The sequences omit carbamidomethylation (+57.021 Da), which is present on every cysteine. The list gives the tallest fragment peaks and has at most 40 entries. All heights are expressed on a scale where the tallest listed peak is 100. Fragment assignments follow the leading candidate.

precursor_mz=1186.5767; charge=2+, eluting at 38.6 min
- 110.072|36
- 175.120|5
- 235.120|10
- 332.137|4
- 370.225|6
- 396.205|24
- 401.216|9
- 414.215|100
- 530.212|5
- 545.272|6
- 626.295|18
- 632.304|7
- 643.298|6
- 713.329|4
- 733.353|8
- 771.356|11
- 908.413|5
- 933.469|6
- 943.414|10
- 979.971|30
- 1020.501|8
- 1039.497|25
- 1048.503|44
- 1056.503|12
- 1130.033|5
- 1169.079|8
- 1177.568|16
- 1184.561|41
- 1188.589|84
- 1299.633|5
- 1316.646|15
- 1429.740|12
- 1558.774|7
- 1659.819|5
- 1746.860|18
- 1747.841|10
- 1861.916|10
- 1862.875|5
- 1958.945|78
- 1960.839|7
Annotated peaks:
mz,ion
175.120,y1
401.216,y3
545.272,y5
632.304,y6
733.353,y7
933.469,y9
1020.501,y10
1188.589,y12
1316.646,y13
1429.740,y14
1558.774,y15
1659.819,y16
1746.860,y17
1958.945,y19
979.971,y19^2
1048.503,y20^2
1130.033,y21^2
414.215,b3
626.295,b5
713.329,b6
943.414,b8
1056.503,b9
1184.561,b10
1299.633,y13-NH3
1039.497,y20-H2O^2
396.205,b3-H2O
1177.568,prec-H2O^2
235.120,int. HP
530.212,int. PDSTE
643.298,int. PDSTEL
110.072,immonium H
Match: LYHPDSTELQPASSLTSGSPER (secure)
Modified residues: none
Chemical formula: C101H158N28O38
Error: +4.1 ppm
Bonds covered: 16 of 21
Precursor neutral mass: 2371.139 Da
Residues the ladder does not order: P4-D5, P11-A12, S14-L15, G18-S19, P20-E21

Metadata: Material from Homo sapiens was analysed. Protease used: trypsin. Fragment ions were generated by HCD.